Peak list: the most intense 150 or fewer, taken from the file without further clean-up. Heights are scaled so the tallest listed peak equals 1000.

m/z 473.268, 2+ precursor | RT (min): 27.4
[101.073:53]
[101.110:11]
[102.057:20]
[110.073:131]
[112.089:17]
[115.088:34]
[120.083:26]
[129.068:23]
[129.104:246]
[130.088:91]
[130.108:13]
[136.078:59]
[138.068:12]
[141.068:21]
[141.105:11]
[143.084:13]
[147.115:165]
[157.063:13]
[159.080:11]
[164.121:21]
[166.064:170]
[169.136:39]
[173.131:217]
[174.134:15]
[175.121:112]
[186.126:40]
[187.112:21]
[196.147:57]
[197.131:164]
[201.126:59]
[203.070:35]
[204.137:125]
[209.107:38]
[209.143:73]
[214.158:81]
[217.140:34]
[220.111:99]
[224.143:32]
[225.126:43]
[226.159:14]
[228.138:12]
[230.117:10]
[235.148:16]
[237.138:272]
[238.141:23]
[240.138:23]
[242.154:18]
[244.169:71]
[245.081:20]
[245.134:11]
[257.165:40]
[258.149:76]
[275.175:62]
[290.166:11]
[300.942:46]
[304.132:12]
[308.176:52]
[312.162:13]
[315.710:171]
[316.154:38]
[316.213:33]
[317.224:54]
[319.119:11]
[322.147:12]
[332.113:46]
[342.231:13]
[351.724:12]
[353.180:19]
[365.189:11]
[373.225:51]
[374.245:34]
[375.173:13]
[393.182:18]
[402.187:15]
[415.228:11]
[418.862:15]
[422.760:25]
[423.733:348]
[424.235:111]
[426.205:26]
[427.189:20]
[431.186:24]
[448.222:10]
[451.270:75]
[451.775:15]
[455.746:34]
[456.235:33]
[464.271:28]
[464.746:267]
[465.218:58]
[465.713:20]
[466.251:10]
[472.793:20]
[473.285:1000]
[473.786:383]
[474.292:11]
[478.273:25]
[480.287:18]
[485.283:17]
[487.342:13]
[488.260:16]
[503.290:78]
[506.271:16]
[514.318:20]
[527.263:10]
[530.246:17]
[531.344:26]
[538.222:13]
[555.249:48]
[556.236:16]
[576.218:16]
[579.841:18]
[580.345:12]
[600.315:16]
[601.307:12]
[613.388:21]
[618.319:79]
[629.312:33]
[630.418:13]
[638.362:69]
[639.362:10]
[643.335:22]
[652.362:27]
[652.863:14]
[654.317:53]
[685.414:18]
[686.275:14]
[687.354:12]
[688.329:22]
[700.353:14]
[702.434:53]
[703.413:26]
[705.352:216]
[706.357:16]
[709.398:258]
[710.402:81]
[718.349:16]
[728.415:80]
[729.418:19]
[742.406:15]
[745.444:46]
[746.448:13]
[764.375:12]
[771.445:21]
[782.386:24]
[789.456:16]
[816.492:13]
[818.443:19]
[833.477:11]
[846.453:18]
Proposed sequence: VHAGTYLGK
How sure: 99%
Theoretical neutral mass: 944.5080 Da
Backbone bonds with an ion: 7 of 8
Observed mass: 944.521 Da
Order not shown by the fragments: G4-T5
Ions assigned:
- y8^2, 423.733
- b2, 237.138
- y7, 709.398
- y1-H2O, 129.104
- y1, 147.115
- H immonium, 110.073
- y2, 204.137
- y8^2 iso1, 424.235
- y1-NH3, 130.088
- y7 iso1, 710.402
- a2, 209.143
- y6, 638.362
- Y immonium, 136.078
- y3, 317.224
- b3, 308.176
- y2-H2O, 186.126
- b6, 629.312
- b2 iso1, 238.141
- y2-NH3, 187.112
- y8, 846.453
- y4, 480.287
- internal AGTY, 393.182
- b7, 742.406
- y1-H2O iso1, 130.108
- internal GTY, 322.147
- internal GTY-H2O, 304.132
- b3-H2O, 290.166
- K immonium, 101.110
- b5, 466.251
- internal AGT, 230.117
- y6 iso1, 639.362
Probable second peptide in the scan: QLSDEVQK [z=2] - b2 242.154, y2 275.175, y3 374.245, y4 503.290, y5 618.319, y6 705.352

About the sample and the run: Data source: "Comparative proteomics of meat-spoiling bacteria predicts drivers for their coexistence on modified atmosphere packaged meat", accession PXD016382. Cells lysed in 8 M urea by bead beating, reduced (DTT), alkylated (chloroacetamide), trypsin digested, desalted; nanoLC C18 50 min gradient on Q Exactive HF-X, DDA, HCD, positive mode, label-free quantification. Sample details: material: bacterial cells; medium: meat simulation medium; time: exponential growth phase. Peptides were produced with trypsin as the protease. How were the spectra acquired? On Q Exactive HF-X, using HCD.